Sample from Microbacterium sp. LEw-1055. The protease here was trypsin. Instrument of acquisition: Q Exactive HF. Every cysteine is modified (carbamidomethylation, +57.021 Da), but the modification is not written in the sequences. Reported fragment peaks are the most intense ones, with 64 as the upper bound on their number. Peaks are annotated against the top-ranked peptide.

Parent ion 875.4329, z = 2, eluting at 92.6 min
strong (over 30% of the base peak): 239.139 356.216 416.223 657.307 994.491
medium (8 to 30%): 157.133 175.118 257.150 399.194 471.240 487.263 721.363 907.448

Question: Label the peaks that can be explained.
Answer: y1 (175.12), y4 (416.22), y5 (487.26), y7 (721.36), y9 (907.45), y10 (994.49), b2 (257.15), b3 (356.22), b4 (471.24), b6 (657.31), y4-NH3 (399.19), b2-H2O (239.14)

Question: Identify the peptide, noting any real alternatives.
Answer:
  (ac)-TIVDEGVSSVYAAPGSR (near certain)